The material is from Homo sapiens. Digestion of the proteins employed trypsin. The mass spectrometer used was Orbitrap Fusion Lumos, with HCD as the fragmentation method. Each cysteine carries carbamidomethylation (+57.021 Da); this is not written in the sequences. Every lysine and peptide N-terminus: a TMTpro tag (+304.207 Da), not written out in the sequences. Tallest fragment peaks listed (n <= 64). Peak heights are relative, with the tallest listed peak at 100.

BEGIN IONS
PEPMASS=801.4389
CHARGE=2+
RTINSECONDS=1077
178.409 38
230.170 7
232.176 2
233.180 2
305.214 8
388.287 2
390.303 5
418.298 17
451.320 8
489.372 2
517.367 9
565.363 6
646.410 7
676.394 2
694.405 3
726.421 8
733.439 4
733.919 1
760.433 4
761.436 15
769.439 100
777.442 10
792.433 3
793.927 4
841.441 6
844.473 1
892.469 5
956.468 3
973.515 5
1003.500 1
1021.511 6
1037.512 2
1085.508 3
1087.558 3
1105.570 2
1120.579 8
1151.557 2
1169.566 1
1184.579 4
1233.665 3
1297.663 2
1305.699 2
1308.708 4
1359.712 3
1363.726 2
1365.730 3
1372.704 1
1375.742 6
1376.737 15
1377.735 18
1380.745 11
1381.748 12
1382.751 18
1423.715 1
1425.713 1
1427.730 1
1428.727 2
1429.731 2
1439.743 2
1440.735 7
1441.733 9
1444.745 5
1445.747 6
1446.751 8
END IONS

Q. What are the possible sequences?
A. LVEDM[+15.9949]ENK [99%]

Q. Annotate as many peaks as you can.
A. 305.214 whole tag, 390.303 a1, 418.298 b1, 451.320 y1, 489.372 a2, 517.367 b2, 565.363 y2, 646.410 b3, 676.394 y3-H2O, 694.405 y3, 733.439 a4, 761.436 b4, 769.439 parent-CH4SO++, 777.442 y4-CH4SO, 792.433 parent-H2O++, 841.441 y4, 844.473 b5-CH4SO, 892.469 y5-CH4SO, 956.468 y5, 973.515 b6-CH4SO, 1021.511 y6-CH4SO, 1037.512 b6, 1085.508 y6, 1087.558 b7-CH4SO, 1120.579 y7-CH4SO, 1151.557 b7, 1184.579 y7